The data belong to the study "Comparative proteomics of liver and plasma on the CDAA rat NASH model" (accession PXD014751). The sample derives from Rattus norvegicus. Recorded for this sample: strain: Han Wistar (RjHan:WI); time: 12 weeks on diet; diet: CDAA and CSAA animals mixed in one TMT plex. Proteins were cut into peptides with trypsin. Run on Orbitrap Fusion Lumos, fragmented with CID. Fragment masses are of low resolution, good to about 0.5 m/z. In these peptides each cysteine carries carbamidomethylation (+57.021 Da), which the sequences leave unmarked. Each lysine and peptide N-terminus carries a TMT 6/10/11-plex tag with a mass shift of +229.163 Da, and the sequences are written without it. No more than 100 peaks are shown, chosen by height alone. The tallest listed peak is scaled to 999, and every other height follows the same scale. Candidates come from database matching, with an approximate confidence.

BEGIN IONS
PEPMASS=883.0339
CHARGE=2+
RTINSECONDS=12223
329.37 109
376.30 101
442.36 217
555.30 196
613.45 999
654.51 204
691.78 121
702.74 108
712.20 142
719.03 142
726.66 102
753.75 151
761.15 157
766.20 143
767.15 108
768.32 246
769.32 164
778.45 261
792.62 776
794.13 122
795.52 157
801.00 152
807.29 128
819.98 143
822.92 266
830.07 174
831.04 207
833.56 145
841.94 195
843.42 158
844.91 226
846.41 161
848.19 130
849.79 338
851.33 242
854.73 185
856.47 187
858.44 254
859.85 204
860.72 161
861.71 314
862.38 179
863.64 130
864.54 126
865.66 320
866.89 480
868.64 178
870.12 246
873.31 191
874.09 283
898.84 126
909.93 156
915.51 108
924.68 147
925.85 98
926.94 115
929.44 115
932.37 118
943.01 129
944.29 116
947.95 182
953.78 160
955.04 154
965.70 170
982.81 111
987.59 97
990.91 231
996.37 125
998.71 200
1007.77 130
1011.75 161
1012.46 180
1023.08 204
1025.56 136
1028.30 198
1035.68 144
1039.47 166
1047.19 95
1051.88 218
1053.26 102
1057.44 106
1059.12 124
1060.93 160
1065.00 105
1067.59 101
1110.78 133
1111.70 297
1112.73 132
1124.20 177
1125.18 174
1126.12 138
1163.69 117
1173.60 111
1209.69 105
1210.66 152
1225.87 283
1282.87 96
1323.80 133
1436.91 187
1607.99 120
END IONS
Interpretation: VIIVVKDGPGFY
Match confidence: secure
Modified residues: only the fixed ones | Formula: C80[13C]8H139N15[15N]2O20 | Taxon: Rattus norvegicus | Observed mass: 1764.053 Da
Peak identities: 329.37 b1 or y2, 442.36 b2, 555.30 b3, 613.45 b7(2+), 654.51 b4, 719.03 y11(2+) or b10(2+), 753.75 b5, 792.62 b11(2+), 874.09 parent-H2O(2+), 1012.46 y7, 1110.78 b6, 1111.70 y8, 1112.73 y8 M+1, 1210.66 y9, 1225.87 b7, 1282.87 b8, 1323.80 y10, 1436.91 y11 or b10